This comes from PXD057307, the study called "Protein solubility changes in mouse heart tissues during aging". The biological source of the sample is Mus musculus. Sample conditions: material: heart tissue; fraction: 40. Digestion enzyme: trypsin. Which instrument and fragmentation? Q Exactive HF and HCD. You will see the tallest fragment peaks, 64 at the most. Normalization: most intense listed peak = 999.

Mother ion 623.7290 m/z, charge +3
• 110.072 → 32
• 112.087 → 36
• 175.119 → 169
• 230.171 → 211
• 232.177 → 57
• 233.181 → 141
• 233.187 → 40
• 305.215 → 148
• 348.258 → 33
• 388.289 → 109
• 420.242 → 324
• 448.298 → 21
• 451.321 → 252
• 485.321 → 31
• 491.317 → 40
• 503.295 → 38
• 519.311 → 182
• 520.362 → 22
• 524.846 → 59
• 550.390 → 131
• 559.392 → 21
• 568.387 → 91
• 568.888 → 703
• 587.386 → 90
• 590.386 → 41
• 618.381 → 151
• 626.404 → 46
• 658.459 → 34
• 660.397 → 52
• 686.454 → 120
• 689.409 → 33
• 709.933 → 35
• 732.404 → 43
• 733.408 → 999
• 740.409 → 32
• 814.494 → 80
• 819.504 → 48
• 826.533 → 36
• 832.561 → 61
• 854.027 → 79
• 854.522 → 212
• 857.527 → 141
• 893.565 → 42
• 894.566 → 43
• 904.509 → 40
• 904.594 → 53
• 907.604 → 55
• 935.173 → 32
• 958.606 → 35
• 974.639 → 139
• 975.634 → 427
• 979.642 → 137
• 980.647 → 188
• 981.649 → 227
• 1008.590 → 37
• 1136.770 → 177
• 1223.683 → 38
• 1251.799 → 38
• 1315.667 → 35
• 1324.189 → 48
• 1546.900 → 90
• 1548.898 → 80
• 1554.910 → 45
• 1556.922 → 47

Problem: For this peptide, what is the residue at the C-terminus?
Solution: Lysine, K.

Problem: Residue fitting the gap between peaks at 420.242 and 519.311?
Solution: With a residue mass of 99.068, valine (V) matches the gap of 99.069.

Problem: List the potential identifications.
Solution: {"(+304.21)-DVVDPGK(+304.21)VK(+304.21)": "very high, 99%"}

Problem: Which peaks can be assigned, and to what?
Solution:
whole tag 305.215
b1+ 420.242
y1+ 451.321
a2+ 491.317
b2+ 519.311
y4++ 520.362
y2+ 550.390
y5++ 568.888
int PGK(+304.21) 587.386
a3+ 590.386
b3+ 618.381
y6++ 626.404
b7++ 660.397
int PGK(+304.21)V 686.454
b8++ 709.933
b4+ 733.408
y5+ 1136.770
y6+ 1251.799

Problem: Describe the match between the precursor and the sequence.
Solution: The computed m/z is 623.7257; the error is therefore +5.3 ppm.

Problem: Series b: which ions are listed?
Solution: b1, b2, b3, b4, b7 and b8.

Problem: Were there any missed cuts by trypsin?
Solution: 1 missed: after K7.

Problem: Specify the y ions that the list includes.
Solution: y1, y2, y4, y5 and y6.